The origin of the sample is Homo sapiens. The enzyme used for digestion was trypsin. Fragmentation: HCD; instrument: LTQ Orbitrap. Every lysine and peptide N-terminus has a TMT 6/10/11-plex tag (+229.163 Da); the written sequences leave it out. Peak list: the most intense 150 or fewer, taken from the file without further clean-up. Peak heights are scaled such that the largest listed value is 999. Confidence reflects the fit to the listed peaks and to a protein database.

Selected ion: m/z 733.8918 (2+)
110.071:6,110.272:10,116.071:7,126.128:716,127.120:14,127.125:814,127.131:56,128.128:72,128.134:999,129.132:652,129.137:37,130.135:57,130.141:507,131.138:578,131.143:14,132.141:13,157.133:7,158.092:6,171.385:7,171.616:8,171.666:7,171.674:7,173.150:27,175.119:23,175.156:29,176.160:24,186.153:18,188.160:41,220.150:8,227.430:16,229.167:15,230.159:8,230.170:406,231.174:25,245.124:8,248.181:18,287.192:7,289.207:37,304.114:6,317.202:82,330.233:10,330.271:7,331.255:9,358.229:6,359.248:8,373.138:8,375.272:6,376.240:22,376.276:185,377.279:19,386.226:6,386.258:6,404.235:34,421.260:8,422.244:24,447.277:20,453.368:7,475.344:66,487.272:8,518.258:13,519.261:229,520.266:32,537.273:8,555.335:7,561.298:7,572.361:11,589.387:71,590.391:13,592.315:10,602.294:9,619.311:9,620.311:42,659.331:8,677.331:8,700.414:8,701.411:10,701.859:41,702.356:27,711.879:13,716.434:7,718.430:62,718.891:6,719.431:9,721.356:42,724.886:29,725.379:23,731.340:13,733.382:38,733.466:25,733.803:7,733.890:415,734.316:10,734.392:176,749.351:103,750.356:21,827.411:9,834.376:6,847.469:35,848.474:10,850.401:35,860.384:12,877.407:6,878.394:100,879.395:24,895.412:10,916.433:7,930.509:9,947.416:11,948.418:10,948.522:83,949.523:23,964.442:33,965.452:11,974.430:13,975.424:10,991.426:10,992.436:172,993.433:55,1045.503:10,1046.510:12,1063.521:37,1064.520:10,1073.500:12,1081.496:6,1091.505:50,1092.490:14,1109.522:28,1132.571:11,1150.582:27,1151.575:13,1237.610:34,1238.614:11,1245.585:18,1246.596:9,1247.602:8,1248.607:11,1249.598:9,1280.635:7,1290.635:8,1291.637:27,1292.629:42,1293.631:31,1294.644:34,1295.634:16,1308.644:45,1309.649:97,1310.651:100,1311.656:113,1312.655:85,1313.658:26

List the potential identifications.
SSDTEENVK
Reliability: confident

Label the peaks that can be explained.
- reporter ion, 128.134
- reporter ion, 127.125
- reporter ion, 126.128
- reporter ion, 129.132
- reporter ion, 131.138
- reporter ion, 130.141
- precursor^2+, 733.890
- tag ion, 230.170
- b3, 519.261
- y1, 376.276
- precursor^2+ iso1, 734.392
- b7, 992.436
- b5, 749.351
- b6, 878.394
- y6, 948.522
- b1, 317.202
- reporter ion, 128.128
- y3, 589.387
- y2, 475.344
- y4, 718.430
- reporter ion, 130.135
- reporter ion, 127.131
- b7 iso1, 993.433
- b8, 1091.505
- a5, 721.356
- b4, 620.311
- reporter ion, 129.137
- a1, 289.207
- y5, 847.469
- a6, 850.401
- b2, 404.235
- a7, 964.442
- b3 iso1, 520.266
- precursor-H2O^2+, 724.886
- y8, 1150.582
- tag ion iso1, 231.174
- b6 iso1, 879.395
- y6 iso1, 949.523
- a2, 376.240
- b5 iso1, 750.356
- y1 iso1, 377.279
- reporter ion, 131.143
- reporter ion, 127.120
- b5-H2O, 731.340
- b7-H2O, 974.430
- y3 iso1, 590.391
- reporter ion iso1, 132.141
- b6-H2O, 860.384
- b8-H2O, 1073.500
- y8-H2O, 1132.571
- y3-NH3, 572.361
- a7 iso1, 965.452
- y5 iso1, 848.474
- a4, 592.315
- b4-H2O, 602.294
- y6-H2O, 930.509
- y4 iso1, 719.431
- y4-H2O, 700.414
- EEN internal, 373.138
- y1-NH3, 359.248
- b2-H2O, 386.226
- SDT internal, 304.114

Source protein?
Myc proto-oncogene protein (MYC, P01106), residues 362 to 370.